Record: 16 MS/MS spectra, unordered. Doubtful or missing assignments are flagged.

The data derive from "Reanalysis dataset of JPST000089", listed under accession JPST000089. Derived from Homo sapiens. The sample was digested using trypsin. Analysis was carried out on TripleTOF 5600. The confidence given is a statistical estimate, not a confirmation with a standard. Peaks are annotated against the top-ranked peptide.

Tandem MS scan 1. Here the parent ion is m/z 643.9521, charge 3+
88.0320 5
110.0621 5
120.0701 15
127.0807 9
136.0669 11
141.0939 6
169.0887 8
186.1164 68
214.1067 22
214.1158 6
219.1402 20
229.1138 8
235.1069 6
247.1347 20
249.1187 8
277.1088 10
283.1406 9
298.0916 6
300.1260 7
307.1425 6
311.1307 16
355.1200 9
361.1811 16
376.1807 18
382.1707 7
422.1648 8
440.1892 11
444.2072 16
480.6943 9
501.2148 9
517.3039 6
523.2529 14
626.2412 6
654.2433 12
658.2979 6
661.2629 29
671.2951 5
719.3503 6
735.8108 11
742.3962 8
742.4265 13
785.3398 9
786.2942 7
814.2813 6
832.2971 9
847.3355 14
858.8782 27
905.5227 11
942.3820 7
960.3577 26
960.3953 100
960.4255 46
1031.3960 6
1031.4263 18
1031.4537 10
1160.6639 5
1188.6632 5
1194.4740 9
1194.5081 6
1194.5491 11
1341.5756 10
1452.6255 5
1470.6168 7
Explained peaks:
  361.1811 y3+
  1452.6255 y14+
  719.3503 b7+
  1194.4740 y11-NH3+
Best candidate: AFVC(cam)AGLSDTMSAEEDAR
Probability: 60%
Other possibilities: other - 40%

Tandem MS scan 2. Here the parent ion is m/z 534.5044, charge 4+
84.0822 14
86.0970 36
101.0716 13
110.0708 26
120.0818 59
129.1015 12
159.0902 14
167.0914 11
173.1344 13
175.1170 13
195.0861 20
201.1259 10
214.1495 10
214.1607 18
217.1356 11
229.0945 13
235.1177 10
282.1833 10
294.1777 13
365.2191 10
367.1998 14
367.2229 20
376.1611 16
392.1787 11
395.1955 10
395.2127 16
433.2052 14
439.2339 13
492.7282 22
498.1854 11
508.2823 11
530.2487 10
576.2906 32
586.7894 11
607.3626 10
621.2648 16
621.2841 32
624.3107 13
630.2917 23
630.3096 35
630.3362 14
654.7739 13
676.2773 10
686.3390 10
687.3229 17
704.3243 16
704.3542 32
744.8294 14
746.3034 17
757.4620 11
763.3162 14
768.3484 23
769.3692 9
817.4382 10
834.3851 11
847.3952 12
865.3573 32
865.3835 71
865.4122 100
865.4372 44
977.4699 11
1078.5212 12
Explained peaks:
  175.1170 y1+
  392.1787 y3+
  621.2841 y6+
  768.3484 y7+
  865.4122 y8+
  433.2052 y8++
  530.2487 y10++
  586.7894 y11++
  630.3096 y12++
  376.1611 b3+
  676.2773 b6+
  763.3162 b7+
  847.3952 y8-H2O+
  492.7282 y9-H2O++
  746.3034 b7-NH3+
  201.1259 int SL
  229.0945 int NN
  86.0970 immonium L/I
  110.0708 immonium H
  120.0818 immonium F
  159.0902 immonium W
Best candidate: FNNWGGSLSLGHPFGATGC(cam)R
Probability: 99%

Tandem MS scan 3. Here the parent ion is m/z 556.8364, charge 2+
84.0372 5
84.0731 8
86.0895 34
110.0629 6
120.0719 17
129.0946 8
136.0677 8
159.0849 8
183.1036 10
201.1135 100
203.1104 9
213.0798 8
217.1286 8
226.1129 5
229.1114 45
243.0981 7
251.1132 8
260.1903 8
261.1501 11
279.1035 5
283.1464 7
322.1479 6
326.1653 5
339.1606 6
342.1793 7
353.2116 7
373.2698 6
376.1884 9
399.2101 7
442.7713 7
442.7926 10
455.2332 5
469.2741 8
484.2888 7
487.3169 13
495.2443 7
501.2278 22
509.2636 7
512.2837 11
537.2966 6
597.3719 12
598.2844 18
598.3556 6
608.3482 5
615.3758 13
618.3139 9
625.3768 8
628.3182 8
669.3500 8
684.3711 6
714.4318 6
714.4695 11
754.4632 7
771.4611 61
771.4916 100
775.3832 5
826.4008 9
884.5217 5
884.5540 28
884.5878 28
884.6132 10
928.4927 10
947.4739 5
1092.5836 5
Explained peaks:
  487.3169 y4+
  615.3758 y5+
  771.4916 y6+
  884.5540 y7+
  442.7926 y7++
  342.1793 b3+
  598.3556 y5-NH3+
  754.4632 y6-NH3+
  469.2741 int QQVL
Best candidate: NNIRQQVLK
Probability: 90%

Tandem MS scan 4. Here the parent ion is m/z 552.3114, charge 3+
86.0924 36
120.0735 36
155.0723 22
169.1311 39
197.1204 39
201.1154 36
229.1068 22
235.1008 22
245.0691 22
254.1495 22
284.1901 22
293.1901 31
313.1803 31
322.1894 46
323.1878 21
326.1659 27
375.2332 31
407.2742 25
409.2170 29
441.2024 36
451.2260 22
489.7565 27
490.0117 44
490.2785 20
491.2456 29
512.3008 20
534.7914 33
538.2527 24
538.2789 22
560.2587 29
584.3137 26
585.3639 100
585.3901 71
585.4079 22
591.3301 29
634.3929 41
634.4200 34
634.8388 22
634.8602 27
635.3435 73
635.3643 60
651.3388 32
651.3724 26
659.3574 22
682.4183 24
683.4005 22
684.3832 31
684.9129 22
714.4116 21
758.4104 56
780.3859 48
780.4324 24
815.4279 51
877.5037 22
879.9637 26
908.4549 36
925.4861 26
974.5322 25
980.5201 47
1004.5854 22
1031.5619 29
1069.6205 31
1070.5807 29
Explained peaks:
  409.2170 y3+
  538.2527 y4+
  651.3388 y5+
  780.3859 y6+
  908.4549 y7+
  634.3929 b6+
  1004.5854 b9+
Best candidate: LPPVLNLQELEAYR
Probability: 90%

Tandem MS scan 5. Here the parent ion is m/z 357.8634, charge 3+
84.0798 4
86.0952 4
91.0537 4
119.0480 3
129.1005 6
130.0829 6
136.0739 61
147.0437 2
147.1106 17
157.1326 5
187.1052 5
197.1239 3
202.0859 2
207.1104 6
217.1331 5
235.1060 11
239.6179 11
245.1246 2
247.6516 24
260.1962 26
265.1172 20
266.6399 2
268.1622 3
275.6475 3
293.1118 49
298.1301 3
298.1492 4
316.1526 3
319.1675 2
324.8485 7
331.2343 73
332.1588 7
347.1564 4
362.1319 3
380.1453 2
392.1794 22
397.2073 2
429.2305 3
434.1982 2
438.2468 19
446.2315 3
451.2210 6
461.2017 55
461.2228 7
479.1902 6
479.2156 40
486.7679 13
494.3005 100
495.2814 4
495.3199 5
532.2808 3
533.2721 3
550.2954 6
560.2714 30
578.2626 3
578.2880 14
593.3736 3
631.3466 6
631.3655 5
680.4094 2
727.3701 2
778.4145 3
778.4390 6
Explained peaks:
  147.1106 y1+
  260.1962 y2+
  331.2343 y3+
  494.3005 y4+
  247.6516 y4++
  593.3736 y5+
  680.4094 y6+
  293.1118 b2+
  392.1794 b3+
  479.2156 b4+
  578.2880 b5+
  461.2017 b4-H2O+
  560.2714 b5-H2O+
  265.1172 a2+
  451.2210 a4+
  235.1060 int YA
  316.1526 int EVS
  84.0798 immonium K-NH3
  86.0952 immonium L/I
  136.0739 immonium Y
Best candidate: YEVSVYALK
Probability: 99%

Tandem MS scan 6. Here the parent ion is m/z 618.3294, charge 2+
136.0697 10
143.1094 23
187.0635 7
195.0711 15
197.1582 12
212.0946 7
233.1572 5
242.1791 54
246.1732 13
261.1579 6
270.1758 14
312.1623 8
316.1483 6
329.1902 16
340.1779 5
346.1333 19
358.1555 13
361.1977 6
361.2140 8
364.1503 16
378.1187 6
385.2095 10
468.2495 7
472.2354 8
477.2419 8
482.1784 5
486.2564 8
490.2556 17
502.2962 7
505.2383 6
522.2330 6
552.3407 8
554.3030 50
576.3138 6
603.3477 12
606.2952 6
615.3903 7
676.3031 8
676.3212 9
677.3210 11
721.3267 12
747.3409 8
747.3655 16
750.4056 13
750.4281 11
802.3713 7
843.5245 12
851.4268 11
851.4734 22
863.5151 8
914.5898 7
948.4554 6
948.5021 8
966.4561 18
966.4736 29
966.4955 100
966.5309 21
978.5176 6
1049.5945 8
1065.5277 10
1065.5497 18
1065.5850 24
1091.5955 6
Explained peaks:
  851.4268 y7+
  966.4561 y8+
  1065.5277 y9+
  270.1758 b3+
  385.2095 b4+
  472.2354 b5+
  747.3655 y6-NH3+
  948.4554 y8-H2O+
Best candidate: GIVDSERNAFK
Probability: 90%

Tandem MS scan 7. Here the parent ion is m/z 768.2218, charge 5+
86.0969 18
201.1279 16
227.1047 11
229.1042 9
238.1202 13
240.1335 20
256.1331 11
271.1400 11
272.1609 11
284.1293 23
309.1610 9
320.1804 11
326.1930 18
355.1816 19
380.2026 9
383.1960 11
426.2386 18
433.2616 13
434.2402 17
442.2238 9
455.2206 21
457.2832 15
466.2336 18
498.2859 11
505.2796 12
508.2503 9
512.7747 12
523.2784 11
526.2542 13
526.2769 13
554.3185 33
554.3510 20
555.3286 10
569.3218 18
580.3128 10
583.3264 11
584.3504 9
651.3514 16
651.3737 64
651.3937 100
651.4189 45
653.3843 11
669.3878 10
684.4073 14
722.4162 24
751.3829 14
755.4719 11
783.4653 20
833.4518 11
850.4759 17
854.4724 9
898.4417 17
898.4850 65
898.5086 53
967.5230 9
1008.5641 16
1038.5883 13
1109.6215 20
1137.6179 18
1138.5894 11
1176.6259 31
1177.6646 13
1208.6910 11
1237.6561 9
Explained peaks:
  457.2832 y5+
  651.3737 y7+
  326.1930 y7++
  722.4162 y8+
  850.4759 y9+
  1008.5641 y11+
  1176.6259 y13+
  320.1804 b2+
  433.2616 b3+
  783.4653 b7+
  898.4850 b8+
  1137.6179 b11+
  569.3218 b11++
  201.1279 y2-NH3+
  272.1609 y3-NH3+
  833.4518 y9-NH3+
  580.3128 y13-NH3++
  651.3514 y15-NH3++
  1109.6215 a11+
  238.1202 int PAS-H2O
  256.1331 int PAS
  271.1400 int QAA
  383.1960 int VDPA
  434.2402 int PPPAA
  466.2336 int PPGVD
  505.2796 int PPPAAA
  86.0969 immonium L/I
Best candidate: YRLPPGVDPAAVTSALSPEGVLSIQAAPASAQAPPPAAAK
Probability: 90%

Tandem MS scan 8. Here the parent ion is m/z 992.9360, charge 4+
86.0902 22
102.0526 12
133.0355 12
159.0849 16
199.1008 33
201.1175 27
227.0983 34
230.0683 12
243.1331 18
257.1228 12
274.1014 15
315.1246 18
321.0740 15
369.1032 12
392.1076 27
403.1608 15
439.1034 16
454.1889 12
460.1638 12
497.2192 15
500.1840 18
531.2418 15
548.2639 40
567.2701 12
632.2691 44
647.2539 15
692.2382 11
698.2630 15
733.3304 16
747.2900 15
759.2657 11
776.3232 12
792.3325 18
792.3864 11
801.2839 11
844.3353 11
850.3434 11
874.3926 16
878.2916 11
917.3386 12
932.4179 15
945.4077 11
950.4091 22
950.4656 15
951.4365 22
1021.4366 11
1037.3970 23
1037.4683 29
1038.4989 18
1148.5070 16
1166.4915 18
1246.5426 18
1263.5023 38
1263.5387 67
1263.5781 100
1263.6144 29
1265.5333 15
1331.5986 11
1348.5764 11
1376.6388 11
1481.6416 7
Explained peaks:
  548.2639 y4+
  792.3325 y6+
  950.4091 y8+
  1166.4915 y10+
  1263.5387 y11+
  632.2691 y11++
  1376.6388 y12+
  531.2418 y4-NH3+
  945.4077 y16-H2O++
Best candidate: DLIETC(cam)C(cam)AAGQQWAIDNDEC(cam)LEIPESGTEDNVC(cam)R
Probability: 60%
Other possibilities: other - 40%

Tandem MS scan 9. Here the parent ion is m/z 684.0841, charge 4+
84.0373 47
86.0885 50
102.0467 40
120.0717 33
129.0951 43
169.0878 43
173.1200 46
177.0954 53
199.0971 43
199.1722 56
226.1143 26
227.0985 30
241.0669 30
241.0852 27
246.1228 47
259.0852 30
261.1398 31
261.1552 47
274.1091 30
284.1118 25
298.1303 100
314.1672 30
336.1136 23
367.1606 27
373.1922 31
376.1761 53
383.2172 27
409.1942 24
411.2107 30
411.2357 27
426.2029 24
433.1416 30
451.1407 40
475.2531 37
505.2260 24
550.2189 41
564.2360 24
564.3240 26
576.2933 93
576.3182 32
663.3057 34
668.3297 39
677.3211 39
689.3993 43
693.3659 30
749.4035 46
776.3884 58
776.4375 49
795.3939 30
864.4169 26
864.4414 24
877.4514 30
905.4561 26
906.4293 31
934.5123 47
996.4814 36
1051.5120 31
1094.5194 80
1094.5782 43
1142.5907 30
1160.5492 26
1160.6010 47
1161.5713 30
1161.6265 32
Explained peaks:
  261.1552 y2+
  376.1761 y3+
  475.2531 y4+
  576.2933 y5+
  877.4514 y8+
  1160.6010 y11+
  677.3211 b6+
  776.3884 b7+
  1142.5907 y11-H2O+
  906.4293 y17-NH3++
Best candidate: LIDDYGVEEEPAELPEGTSLTVDNK
Probability: 90%

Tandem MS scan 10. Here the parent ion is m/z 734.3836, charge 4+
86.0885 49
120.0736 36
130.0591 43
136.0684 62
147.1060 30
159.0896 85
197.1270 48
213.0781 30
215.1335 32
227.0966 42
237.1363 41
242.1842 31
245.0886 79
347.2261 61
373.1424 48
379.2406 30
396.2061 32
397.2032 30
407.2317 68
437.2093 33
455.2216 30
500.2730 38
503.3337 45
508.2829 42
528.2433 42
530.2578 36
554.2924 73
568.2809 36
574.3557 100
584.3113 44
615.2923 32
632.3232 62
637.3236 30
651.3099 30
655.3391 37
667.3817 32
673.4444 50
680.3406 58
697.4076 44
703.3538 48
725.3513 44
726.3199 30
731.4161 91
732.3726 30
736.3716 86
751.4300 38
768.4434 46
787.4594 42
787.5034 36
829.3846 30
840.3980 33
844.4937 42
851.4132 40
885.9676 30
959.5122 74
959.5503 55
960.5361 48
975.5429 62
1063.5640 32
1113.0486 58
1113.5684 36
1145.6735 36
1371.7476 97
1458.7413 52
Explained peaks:
  632.3232 y5+
  731.4161 y6+
  844.4937 y7+
  959.5122 y8+
  1458.7413 y13+
  885.9676 y16++
  455.2216 b4+
  554.2924 b5+
  667.3817 b6+
  500.2730 y4-H2O+
  615.2923 y5-NH3+
  437.2093 b4-H2O+
Best candidate: EDLPVITIDPASPQSPESVDLVNEELK
Probability: 60%
Other possibilities: other - 40%

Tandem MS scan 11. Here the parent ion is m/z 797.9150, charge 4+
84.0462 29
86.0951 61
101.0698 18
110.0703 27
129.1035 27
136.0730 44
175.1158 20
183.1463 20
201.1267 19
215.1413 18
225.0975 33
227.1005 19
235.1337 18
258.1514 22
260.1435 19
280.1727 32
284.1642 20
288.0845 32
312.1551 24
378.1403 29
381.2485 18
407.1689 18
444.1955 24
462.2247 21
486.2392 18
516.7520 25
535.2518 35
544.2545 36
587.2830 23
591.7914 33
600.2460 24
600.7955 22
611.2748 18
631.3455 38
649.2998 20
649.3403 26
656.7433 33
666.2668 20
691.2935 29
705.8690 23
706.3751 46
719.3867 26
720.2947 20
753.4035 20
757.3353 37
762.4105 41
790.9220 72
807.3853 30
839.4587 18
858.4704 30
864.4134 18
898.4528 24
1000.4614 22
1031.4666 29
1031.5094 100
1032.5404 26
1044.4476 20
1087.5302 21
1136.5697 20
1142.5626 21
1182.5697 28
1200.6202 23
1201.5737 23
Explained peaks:
  631.3455 y5+
  1031.5094 y9+
  225.0975 b2+
  1000.4614 b9+
  544.2545 b10++
  600.7955 b11++
  705.8690 b13++
  762.4105 b14++
  790.9220 b15++
  129.1035 y1-H2O+
  258.1514 y2-NH3+
  535.2518 b10-H2O++
  1182.5697 b11-H2O+
  591.7914 b11-H2O++
  753.4035 b14-H2O++
  84.0462 immonium E-H2O
  86.0951 immonium L/I
  110.0703 immonium H
Best candidate: SHQDNHPLASLPLLGYSLTIPSESENIQK
Probability: 90%

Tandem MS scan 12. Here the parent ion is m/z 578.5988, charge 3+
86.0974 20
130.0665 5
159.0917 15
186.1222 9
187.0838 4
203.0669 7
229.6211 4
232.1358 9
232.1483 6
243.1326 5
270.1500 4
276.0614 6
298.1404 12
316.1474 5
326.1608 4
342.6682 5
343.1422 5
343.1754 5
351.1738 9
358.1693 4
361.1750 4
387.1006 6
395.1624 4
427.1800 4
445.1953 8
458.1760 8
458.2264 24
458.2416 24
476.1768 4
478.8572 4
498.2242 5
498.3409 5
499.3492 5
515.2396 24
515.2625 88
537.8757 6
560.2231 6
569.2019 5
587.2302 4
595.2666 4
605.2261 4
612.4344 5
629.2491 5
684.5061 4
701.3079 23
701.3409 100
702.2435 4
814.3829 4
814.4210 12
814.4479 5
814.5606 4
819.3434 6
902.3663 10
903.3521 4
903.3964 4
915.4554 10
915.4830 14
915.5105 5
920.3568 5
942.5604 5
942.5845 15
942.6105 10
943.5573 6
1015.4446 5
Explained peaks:
  232.1358 y2+
  458.2416 y4+
  229.6211 y4++
  515.2625 y5+
  701.3409 y6+
  351.1738 y6++
  814.4210 y7+
  915.4554 y8+
  203.0669 b2+
  316.1474 b3+
  445.1953 b4+
  560.2231 b5+
  920.3568 b8+
  343.1754 y3-H2O+
  498.2242 y5-NH3+
  701.3079 y12-NH3++
  298.1404 b3-H2O+
  427.1800 b4-H2O+
  702.2435 b6-H2O+
  902.3663 b8-H2O+
  1015.4446 b9-H2O+
  243.1326 int LE
  86.0974 immonium L/I
  159.0917 immonium W
Best candidate: DSLEDC(cam)VTIWGPEGR
Probability: 99%

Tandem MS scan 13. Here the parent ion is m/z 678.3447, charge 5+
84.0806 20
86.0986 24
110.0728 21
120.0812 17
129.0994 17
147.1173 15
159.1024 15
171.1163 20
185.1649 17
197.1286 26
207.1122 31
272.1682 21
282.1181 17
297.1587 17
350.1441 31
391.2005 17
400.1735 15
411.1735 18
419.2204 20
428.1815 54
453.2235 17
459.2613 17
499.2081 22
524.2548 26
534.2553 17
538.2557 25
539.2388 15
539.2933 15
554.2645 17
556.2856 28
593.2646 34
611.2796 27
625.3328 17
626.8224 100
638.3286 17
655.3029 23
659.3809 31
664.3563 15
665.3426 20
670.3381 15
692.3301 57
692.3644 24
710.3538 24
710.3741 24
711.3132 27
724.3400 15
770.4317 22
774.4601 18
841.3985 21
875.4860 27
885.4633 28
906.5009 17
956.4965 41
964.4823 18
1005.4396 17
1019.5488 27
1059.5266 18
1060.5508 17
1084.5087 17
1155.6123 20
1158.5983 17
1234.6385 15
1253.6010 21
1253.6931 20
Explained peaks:
  419.2204 y4+
  556.2856 y5+
  956.4965 y9+
  626.8224 y12++
  282.1181 b3+
  524.2548 b5+
  611.2796 b6+
  710.3538 b7+
  1019.5488 b10+
  534.2553 y10-NH3++
  1234.6385 y12-H2O+
  593.2646 b6-H2O+
  692.3301 b7-H2O+
  1155.6123 b12-H2O+
  1059.5266 b22-H2O++
  297.1587 int PAQ
  391.2005 int GVSF
  428.1815 int PGSGE
  84.0806 immonium K-NH3
  86.0986 immonium L/I
  110.0728 immonium H
  120.0812 immonium F
Best candidate: SHGLESVPVLPGSGEAGVSFDLPAQADTLHSANK
Probability: 90%

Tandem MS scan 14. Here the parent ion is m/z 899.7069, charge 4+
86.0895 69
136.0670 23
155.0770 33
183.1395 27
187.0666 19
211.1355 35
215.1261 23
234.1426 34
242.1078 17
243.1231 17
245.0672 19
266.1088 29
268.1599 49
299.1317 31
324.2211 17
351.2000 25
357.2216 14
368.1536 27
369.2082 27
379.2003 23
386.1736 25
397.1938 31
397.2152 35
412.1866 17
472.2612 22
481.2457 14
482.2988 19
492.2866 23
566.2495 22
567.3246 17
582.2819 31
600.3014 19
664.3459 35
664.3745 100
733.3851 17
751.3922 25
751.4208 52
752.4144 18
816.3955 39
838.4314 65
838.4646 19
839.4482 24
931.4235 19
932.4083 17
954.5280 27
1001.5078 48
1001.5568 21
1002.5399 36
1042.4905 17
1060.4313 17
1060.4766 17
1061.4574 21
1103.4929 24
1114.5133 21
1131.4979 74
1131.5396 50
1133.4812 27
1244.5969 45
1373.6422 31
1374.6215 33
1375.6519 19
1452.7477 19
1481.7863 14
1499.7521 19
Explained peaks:
  234.1426 y2+
  397.2152 y3+
  567.3246 y5+
  664.3745 y6+
  751.3922 y7+
  838.4314 y8+
  1001.5078 y9+
  1499.7521 y15+
  357.2216 b3+
  600.3014 b5+
  816.3955 b7+
  931.4235 b8+
  1060.4313 b9+
  1131.4979 b10+
  566.2495 b10++
  1244.5969 b11+
  1373.6422 b12+
  379.2003 y3-H2O+
  492.2866 y4-H2O+
  733.3851 y7-H2O+
  664.3459 y13-H2O++
  582.2819 b5-H2O+
  1103.4929 a10+
  386.1736 int PGSGS
Best candidate: KLDDQSEDEALELEGPLITPGSGSIYSSPGLYSK
Probability: 90%

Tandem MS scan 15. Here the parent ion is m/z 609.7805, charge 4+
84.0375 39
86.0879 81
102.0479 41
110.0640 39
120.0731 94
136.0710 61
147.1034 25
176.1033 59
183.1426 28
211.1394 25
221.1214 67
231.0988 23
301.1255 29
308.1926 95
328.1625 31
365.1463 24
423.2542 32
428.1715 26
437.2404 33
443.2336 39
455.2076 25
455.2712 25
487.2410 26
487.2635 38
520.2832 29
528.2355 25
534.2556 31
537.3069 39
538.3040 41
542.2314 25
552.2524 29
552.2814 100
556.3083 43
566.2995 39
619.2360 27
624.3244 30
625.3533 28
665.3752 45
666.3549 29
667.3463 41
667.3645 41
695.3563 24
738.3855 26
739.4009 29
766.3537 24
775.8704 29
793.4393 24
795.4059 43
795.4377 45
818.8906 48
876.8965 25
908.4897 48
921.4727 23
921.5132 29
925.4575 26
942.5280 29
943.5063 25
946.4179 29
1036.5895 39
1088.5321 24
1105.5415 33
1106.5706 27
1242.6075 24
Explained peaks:
  423.2542 y3+
  537.3069 y4+
  624.3244 y5+
  738.3855 y6+
  1105.5415 y9+
  1242.6075 y10+
  443.2336 b4+
  556.3083 b5+
  520.2832 y4-NH3+
  925.4575 y8-NH3+
  1088.5321 y9-NH3+
  766.3537 y12-H2O++
  328.1625 b3-H2O+
  538.3040 b5-H2O+
  667.3463 b6-H2O+
Best candidate: FTPPLEDSC(cam)FHYGFNSNYLK
Probability: 90%

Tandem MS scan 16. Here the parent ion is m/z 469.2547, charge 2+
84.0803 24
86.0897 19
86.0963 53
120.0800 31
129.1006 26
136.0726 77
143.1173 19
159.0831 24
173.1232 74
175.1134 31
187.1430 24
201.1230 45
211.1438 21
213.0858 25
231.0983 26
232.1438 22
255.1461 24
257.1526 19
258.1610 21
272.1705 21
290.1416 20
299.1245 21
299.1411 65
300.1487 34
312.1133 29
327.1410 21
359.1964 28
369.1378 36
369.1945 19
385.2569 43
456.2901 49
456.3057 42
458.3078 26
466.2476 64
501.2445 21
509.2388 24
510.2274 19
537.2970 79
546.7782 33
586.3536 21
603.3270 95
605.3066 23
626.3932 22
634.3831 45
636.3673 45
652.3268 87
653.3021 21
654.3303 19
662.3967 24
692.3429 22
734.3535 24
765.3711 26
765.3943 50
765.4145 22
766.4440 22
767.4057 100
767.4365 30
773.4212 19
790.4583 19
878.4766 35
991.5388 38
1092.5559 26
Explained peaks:
  272.1705 y2+
  385.2569 y3+
  456.2901 y4+
  626.3932 y6+
  312.1133 b3+
  369.1378 b4+
  255.1461 y2-NH3+
  213.0858 a2+
  86.0963 immonium L/I
Best candidate: (pyro)-QEAGLALPR
Probability: 90%